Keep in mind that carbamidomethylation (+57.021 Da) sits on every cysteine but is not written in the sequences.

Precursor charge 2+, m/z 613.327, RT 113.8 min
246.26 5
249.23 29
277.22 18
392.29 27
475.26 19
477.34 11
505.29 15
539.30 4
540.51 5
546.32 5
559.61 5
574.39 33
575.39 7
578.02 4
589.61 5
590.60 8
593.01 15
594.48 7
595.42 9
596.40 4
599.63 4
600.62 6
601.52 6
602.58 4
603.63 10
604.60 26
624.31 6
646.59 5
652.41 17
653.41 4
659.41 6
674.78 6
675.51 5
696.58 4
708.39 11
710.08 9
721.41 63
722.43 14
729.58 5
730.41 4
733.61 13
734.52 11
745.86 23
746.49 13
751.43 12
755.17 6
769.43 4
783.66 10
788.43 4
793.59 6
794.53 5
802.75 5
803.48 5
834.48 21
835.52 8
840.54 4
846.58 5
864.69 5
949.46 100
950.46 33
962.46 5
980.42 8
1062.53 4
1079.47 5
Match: YLDLFVNDVK, probability 0.99
Chemical formula: C58H88N12O17
Calculated monoisotopic mass: 1224.6390 Da
Backbone bonds with an ion: 7 of 9
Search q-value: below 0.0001
Protein match: Glutamate receptor-interacting protein 1 (CGI_10026499, K1S0N3)
Protein positions: 870-879
Residues whose order the peaks leave open: Y1-L2, N7-D8
Matched peaks: 246.26 = y2, 475.26 = y4, 574.39 = y5, 721.41 = y6, 834.48 = y7, 949.46 = y8, 277.22 = b2, 392.29 = b3, 505.29 = b4, 652.41 = b5, 751.43 = b6, 980.42 = b8, 1079.47 = b9, 962.46 = b8-H2O, 249.23 = a2, 477.34 = a4, 604.60 = precursor-H2O++, 575.39 = y5 M+1, 653.41 = b5 M+1, 722.43 = y6 M+1, 835.52 = y7 M+1, 950.46 = y8 M+1

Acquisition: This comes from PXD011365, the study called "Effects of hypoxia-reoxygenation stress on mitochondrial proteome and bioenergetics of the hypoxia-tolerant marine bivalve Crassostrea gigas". Sample organism: Magallana gigas. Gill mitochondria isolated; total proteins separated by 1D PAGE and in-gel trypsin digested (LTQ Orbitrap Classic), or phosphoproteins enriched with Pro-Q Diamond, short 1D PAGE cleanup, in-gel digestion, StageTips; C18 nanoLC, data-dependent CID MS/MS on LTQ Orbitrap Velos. Recorded for this sample: material: gill mitochondria; extract: phosphoprotein-enriched mitochondrial proteins. Digested with trypsin. Note that fragmentation was by CID. Low-resolution MS/MS; allow 0.5 m/z on fragment masses.